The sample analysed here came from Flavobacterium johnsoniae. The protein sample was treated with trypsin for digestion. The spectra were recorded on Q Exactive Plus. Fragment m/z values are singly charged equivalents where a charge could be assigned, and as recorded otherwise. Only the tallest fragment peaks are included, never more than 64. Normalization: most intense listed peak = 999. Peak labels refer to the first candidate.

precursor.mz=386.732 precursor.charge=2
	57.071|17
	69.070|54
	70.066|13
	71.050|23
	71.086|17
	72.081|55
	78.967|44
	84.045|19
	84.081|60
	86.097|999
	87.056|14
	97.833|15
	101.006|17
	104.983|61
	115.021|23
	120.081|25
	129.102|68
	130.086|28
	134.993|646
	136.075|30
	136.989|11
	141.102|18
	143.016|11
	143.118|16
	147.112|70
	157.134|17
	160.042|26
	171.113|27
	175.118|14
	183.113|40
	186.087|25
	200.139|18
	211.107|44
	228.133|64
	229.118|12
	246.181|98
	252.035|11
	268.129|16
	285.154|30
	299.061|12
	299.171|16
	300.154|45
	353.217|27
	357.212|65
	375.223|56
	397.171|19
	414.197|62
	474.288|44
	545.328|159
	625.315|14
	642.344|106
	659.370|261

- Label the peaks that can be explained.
  147.112 [y1]; 246.181 [y2]; 375.223 [y3]; 474.288 [y4]; 545.328 [y5]; 659.370 [y6]; 228.133 [b2]; 299.171 [b3]; 129.102 [y1-H2O]; 130.086 [y1-NH3]; 357.212 [y3-H2O]; 642.344 [y6-NH3]; 211.107 [b2-NH3]; 200.139 [a2]; 143.118 [int(AV-CO)]; 171.113 [int(AV)]; 186.087 [int(NA)]; 229.118 [int(VE)]; 285.154 [int(NAV)]; 300.154 [int(AVE)]; 414.197 [int(NAVE)]; 72.081 [immonium V]; 84.045 [immonium E-H2O]; 84.081 [immonium K-NH3]; 86.097 [immonium L/I]; 87.056 [immonium N]

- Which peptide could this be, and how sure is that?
  1) INAVEVK: 99%

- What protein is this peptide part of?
  Outer membrane protein assembly factor BamA (BKM63_09440, A0A1J7BTF1), residues 373 to 379; it is shared, with other genes numbering 1.

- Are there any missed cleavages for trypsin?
  None were missed.

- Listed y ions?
  y1, y2, y3, y4, y5 and y6.

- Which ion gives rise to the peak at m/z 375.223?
  The ion y3 gives the peak at m/z 375.223; it corresponds to the last 3 residues (EVK), charge 1+.